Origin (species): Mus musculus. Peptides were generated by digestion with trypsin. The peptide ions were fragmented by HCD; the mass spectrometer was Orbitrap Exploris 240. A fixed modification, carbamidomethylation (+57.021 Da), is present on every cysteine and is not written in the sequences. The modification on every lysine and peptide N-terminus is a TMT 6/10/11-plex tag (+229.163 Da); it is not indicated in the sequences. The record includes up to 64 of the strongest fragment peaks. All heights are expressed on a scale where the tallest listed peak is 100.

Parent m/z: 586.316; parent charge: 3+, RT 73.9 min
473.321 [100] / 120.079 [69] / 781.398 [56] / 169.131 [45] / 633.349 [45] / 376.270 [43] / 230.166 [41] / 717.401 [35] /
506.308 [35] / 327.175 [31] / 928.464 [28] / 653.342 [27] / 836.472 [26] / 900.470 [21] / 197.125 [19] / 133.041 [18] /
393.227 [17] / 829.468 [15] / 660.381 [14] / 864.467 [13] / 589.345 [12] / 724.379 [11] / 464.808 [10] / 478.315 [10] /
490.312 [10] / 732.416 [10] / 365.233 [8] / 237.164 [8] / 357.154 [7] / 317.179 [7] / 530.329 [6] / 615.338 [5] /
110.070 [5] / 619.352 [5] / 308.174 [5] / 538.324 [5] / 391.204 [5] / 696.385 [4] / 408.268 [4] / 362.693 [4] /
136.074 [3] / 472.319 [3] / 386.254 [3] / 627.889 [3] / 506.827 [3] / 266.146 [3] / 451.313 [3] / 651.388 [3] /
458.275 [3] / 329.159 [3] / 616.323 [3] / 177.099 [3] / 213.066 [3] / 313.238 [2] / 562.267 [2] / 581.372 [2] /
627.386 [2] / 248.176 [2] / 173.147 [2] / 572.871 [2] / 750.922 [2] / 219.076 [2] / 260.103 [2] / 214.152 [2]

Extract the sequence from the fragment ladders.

The neutral mass calculated from the precursor m/z 586.316 and charge 3+ is 1755.926 Da.

y-ion series, C-terminus onward, starting at 19.018 (water plus a proton):
y1 376.270: +357.252 = K(+229.16)
y2 473.321: +97.051 = P
y3 633.349: +160.028 = C(+57.02)
y4 732.416: +99.067 = V
y5 829.468: +97.052 = P
From the final y ion to the full peptide (MH+): 927.47 = a gap of unknown composition

The b-ion series, read from the N-terminus, with a start of 1.007 (one proton):
b1 393.227: +392.220 = Y with the terminal +229.16
b2 506.308: +113.081 = L/I
b3 653.342: +147.034 = M(+15.99)
b4 724.379: +71.037 = A
b5 781.398: +57.019 = G
b6 928.464: +147.066 = F

The matched peptide reads YIM[+15.9949]AGFPVCPK and has a calculated mass of 1755.946 Da. Caveat: nothing in these steps tells L from I.

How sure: 0.99
Fragment ions: 120.079 F immonium, 133.041 C(cam) immonium, 136.074 Y immonium, 169.131 internal-PV-CO, 197.125 internal-PV, 219.076 internal-M[+15.9949]A, 230.166 whole tag, 237.164 y2^2+, 260.103 internal-VC, 317.179 y3^2+, 357.154 internal-PVC, 365.233 a1, 376.270 y1, 393.227 b1, 473.321 y2, 478.315 a2, 506.308 b2, 589.345 b3-CH4SO, 615.338 y3-H2O, 616.323 y3-NH3, 633.349 y3, 653.342 b3, 660.381 b4-CH4SO, 696.385 a4, 717.401 b5-CH4SO, 724.379 b4, 732.416 y4, 781.398 b5, 829.468 y5, 864.467 b6-CH4SO, 900.470 a6, 928.464 b6